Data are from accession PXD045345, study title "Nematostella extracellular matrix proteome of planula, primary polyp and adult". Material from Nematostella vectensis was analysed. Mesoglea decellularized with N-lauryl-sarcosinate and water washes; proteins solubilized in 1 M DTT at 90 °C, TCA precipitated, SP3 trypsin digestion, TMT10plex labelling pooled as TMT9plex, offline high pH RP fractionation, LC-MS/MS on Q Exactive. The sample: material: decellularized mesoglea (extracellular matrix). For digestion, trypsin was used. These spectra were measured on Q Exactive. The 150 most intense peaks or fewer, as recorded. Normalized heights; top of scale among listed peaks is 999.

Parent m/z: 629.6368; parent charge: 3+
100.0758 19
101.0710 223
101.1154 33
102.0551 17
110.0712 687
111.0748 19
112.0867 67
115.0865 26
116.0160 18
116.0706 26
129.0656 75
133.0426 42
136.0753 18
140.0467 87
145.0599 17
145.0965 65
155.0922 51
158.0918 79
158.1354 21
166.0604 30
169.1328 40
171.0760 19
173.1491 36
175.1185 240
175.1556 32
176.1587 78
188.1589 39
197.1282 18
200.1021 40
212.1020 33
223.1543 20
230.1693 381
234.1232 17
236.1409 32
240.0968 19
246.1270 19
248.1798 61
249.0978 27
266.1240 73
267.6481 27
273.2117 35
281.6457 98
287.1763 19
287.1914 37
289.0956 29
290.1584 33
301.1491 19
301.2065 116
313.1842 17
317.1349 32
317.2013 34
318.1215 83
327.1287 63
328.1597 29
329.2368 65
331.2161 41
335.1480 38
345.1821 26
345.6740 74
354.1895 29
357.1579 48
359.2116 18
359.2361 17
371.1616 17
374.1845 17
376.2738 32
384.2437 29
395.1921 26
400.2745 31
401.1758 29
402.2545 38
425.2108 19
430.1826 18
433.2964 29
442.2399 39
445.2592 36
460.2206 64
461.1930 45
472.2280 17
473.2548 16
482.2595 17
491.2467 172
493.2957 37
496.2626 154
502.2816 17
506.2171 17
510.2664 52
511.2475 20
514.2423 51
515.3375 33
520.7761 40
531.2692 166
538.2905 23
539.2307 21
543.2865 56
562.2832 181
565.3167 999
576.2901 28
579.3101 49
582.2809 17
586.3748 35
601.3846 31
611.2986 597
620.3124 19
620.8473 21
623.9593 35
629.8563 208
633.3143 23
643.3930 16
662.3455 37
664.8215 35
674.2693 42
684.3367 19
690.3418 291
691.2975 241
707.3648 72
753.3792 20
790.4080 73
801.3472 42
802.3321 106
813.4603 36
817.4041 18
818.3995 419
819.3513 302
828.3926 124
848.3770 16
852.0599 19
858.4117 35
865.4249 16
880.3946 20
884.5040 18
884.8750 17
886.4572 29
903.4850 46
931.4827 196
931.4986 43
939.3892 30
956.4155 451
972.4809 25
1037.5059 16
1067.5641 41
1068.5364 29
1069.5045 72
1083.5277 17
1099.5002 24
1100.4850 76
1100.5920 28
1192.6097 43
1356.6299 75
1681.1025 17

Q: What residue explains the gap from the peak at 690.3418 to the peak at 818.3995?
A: The difference is 128.0577, which corresponds to glutamine (Q), residue mass 128.0586.

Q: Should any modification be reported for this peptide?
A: Yes, this peptide has a TMT 6/10/11-plex tag on the N-terminus, carbamidomethylation on C2, carbamidomethylation on C9 and carbamidomethylation on C12.

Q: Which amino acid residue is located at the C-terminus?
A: Arginine, symbol R.

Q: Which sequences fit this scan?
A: {"(tmt)-TC(cam)AQQIHQC(cam)PVC(cam)R": 0.99}

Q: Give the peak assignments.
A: 101.07 -> imm. Q | 110.07 -> imm. H | 111.07 -> imm. H+i | 112.09 -> imm. R-NH3 | 133.04 -> imm. C(cam) | 158.09 -> y1-NH3 | 169.13 -> internal PV-CO | 175.12 -> y1 | 197.13 -> internal PV | 200.10 -> internal AQ | 230.17 -> tag ion | 266.12 -> internal HQ | 289.10 -> internal QC(cam) | 317.13 -> y2-H2O | 318.12 -> y2-NH3 | 328.16 -> internal AQQ | 331.22 -> b1 | 335.15 -> y2 | 357.16 -> internal C(cam)PV | 491.25 -> b2 | 514.24 -> y4-NH3 | 531.27 -> y4 | 562.28 -> b3 | 623.96 -> precursor-NH3^3 | 662.35 -> a4 | 674.27 -> y5-NH3 | 690.34 -> b4 | 691.30 -> y5 | 790.41 -> a5 | 802.33 -> y6-NH3 | 818.40 -> b5 | 819.35 -> y6 | 848.38 -> b12-NH3^2 | 903.49 -> a6 | 931.48 -> b6 | 939.39 -> y7-NH3 | 956.42 -> y7 | 1068.54 -> b7 | 1069.50 -> y8 | 1356.63 -> b9

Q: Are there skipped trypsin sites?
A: No site was missed.

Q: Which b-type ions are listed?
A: b1, b2, b3, b4, b5, b6, b7 and b9.